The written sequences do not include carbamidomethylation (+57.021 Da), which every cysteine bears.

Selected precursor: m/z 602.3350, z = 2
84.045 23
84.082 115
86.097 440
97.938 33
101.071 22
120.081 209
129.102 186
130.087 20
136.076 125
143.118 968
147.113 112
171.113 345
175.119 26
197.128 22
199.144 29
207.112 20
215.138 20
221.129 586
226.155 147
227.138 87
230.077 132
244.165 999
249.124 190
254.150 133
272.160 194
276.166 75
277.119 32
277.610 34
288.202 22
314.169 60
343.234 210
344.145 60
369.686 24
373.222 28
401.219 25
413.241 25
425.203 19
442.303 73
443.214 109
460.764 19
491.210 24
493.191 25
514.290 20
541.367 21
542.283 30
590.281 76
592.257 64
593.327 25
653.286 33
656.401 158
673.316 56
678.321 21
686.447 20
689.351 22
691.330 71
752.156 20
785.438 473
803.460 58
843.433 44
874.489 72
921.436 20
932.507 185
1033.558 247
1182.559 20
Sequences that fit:
1. GITFEDVVVPK	99%
Modifications: none; Error: +0.6 ppm; Cleavages seen: 9 of 10; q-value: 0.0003; From protein: Medium-chain specific acyl-CoA dehydrogenase, mitochondrial (NEMVEDRAFT_v1g125111, A7SNP7); Residues: 216-226; Observed mass: 1202.655 Da; Order taken from the database: G1-I2
Marked peaks:
84.045	Imm-E-H2O
84.082	Imm-K-NH3
86.097	Imm-L/I
120.081	Imm-F
129.102	y1-H2O
130.087	y1-NH3
143.118	a2
147.113	y1
171.113	b2
197.128	int. VP
199.144	int. VV
215.138	int. IT
221.129	int. TF-CO
226.155	y2-H2O
227.138	y2-NH3
244.165	y2
249.124	int. TF
254.150	b3-H2O
272.160	b3
277.119	int. FE
314.169	int. DVV
343.234	y3
344.145	int. EDV
401.219	b4-H2O
413.241	int. DVVV
442.303	y4
443.214	int. EDVV
491.210	int. FEDV
493.191	int. TFED
541.367	y5
593.327	precursor-H2O²⁺
656.401	y6
785.438	y7
843.433	b8-H2O
932.507	y8
1033.558	y9

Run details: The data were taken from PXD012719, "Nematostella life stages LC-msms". In terms of species, the sample is from Nematostella vectensis. Cleaved with trypsin. The measurements were made on Q Exactive. These are deconvoluted peaks, so an ion of higher charge, the precursor included, can appear at its 1+ m/z.